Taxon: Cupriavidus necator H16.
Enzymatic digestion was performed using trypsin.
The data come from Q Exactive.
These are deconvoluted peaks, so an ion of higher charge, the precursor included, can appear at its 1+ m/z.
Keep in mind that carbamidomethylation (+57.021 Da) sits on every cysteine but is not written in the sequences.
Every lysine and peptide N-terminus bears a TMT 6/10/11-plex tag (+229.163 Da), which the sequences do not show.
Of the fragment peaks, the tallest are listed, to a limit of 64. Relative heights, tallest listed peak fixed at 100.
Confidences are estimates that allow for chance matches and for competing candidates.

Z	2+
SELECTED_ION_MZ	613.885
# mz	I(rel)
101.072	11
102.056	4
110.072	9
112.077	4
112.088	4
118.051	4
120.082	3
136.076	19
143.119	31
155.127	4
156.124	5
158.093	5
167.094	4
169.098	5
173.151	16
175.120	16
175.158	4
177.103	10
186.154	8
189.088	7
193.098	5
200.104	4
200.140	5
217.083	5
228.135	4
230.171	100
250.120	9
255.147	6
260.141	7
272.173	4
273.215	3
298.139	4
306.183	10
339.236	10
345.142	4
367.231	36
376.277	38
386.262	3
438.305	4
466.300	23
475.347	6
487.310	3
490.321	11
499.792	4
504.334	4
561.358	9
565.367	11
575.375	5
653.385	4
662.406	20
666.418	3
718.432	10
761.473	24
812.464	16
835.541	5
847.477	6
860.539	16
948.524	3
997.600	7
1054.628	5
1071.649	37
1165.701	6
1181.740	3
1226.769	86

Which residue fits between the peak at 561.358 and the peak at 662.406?
The distance between the peaks is 101.048, which fits the residue mass of threonine (T), 101.048.

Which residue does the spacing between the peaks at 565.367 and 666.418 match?
Between the peaks lies a gap of 101.051, matching threonine (T), for which the residue mass is 101.048.

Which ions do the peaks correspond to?
y1 +K = 376.277 | y2 +N = 490.321 | y3 +A = 561.358 | y4 +T = 662.406 | y5 +V = 761.473 | y6 +V = 860.539 | b1 +H = 367.231 | b2 +V = 466.300 | b3 +V = 565.367 | b4 +T = 666.418 | a1 = 339.236 | a2 = 438.305 | prec = 1226.769 | Imm-H = 110.072 | intact tag = 230.171

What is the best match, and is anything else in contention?
HVVTANK, 0.99